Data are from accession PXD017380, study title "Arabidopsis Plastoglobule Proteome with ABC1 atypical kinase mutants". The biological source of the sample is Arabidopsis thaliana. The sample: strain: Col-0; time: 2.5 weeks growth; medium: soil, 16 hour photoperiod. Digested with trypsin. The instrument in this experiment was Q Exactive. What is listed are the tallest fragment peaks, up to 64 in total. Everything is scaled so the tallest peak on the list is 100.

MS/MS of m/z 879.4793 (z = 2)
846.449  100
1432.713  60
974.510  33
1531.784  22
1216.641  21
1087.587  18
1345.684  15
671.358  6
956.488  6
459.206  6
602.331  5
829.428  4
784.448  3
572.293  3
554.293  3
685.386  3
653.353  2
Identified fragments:
- 602.331: y5+
- 653.353: b6-H2O+
- 671.358: b6+
- 784.448: b7+
- 829.428: y7-NH3+
- 846.449: y7+
- 956.488: y8-H2O+
- 974.510: y8+
- 1087.587: y9+
- 1216.641: y10+
- 1345.684: y11+
- 1432.713: y12+
- 1531.784: y13+
Leading candidate: LLVSEELQPFGEQLR
Confidence: almost certain, 99%
Mods: none; Formula: C79H128N20O25; Mass error: +4.6 ppm; Bonds covered: 8 of 14; Residues whose order the peaks leave open: P9-F10, G11-R15